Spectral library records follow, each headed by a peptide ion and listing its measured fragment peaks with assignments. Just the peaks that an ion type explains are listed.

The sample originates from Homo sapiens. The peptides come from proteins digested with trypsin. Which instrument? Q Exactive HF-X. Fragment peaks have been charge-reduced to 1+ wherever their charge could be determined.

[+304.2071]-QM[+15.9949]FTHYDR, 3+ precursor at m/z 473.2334
(921.423, 33%) "y(7)-CH4SO"; (838.384, 18%) "y(6)"; (764.428, 9%) "b(4)-CH4SO"; (691.316, 54%) "y(5)";
(663.378, 10%) "b(3)-CH4SO"; (590.268, 100%) "y(4)"; (580.310, 18%) "b(2)"; (516.311, 28%) "b(2)-CH4SO";
(453.209, 60%) "y(3)"; (433.273, 75%) "b(1)"; (405.278, 9%) "a(1)"; (305.214, 26%) "tag ion";
(301.130, 5%) "int. HY"; (290.146, 12%) "y(2)"; (239.114, 9%) "int. TH"; (175.119, 95%) "y(1)";
(158.093, 14%) "y(1)-NH3"; (136.076, 10%) "Imm-Y"; (120.081, 69%) "Imm-F"; (112.087, 12%) "Imm-R-NH3";
(110.072, 100%) "Imm-H"
Reliability: confident, 99%

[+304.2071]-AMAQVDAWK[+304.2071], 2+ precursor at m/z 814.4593
(1177.600, 9%) "b(8)"; (1149.604, 11%) "a(8)"; (1121.628, 10%) "y(7)"; (1050.590, 9%) "y(6)";
(991.521, 43%) "b(7)"; (922.533, 23%) "y(5)"; (920.484, 84%) "b(6)"; (823.464, 35%) "y(4)";
(805.457, 25%) "b(5)"; (777.462, 8%) "a(5)"; (708.437, 60%) "y(3)"; (706.388, 73%) "b(4)";
(678.394, 12%) "a(4)"; (637.400, 43%) "y(2)"; (578.330, 51%) "b(3)"; (550.336, 7%) "a(3)";
(507.292, 53%) "b(2)"; (479.297, 11%) "a(2)"; (451.320, 100%) "y(1)"; (376.251, 86%) "b(1)";
(348.256, 26%) "a(1)"; (331.143, 7%) "int. MAQ"; (305.214, 48%) "tag ion"; (200.103, 5%) "int. AQ";
(159.092, 9%) "Imm-W"
Reliability: confident, 99%